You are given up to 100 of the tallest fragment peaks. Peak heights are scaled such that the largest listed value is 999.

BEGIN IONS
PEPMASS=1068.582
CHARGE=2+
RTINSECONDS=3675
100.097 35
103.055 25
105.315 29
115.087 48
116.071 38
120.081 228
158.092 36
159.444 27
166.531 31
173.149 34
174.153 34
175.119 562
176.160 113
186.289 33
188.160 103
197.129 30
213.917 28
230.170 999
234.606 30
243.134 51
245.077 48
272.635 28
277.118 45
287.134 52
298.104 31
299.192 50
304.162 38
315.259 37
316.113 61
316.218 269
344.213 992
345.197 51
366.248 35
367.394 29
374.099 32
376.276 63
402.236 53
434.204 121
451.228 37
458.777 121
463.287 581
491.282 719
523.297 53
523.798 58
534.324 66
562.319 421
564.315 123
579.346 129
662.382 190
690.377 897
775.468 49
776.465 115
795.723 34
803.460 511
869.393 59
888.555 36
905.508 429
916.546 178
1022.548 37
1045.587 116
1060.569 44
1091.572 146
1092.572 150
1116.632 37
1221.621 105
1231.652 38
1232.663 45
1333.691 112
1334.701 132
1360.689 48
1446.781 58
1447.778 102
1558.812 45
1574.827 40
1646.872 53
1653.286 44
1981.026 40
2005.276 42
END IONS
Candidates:
  [+229.1629]-NFAQIIEADEVLLFER (firm, 99%)
Molecular formula: C95[13C]4H155N22[15N]O29
Monoisotopic mass: 2135.1466 Da
Intensity explained: 82%
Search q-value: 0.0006
From protein: Ras-related GTP-binding protein A (Rraga, Q80X95)
Protein positions: 193-208
Taxon: Mus musculus
Observed mass: 2135.149 Da
Peak annotations: 175.119 -> y1, 304.162 -> y2, 451.228 -> y3, 564.315 -> y4, 776.465 -> y6, 905.508 -> y7, 1091.572 -> y9, 1333.691 -> y11, 1446.781 -> y12, 1574.827 -> y13, 344.213 -> b1, 491.282 -> b2, 562.319 -> b3, 690.377 -> b4, 803.460 -> b5, 916.546 -> b6, 1045.587 -> b7, 1116.632 -> b8, 1231.652 -> b9, 1360.689 -> b10, 158.092 -> y1-NH3, 287.134 -> y2-NH3, 434.204 -> y3-NH3, 316.218 -> a1, 463.287 -> a2, 534.324 -> a3, 662.382 -> a4, 775.468 -> a5, 888.555 -> a6, 243.134 -> IE internal, 245.077 -> DE internal, 277.118 -> FE internal, 298.104 -> EAD-H2O internal, 316.113 -> EAD internal, 120.081 -> imm. F, 230.170 -> intact tag, 1092.572 -> y9 iso1, 1232.663 -> b9 iso1, 1334.701 -> y11 iso1

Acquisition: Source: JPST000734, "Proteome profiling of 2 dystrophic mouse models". Sample organism: Mus musculus. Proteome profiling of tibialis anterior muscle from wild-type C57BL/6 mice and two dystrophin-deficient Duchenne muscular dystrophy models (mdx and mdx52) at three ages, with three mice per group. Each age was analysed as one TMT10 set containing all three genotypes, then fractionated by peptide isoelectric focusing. For digestion, trypsin was used. Instrument = Q Exactive; fragmentation = HCD.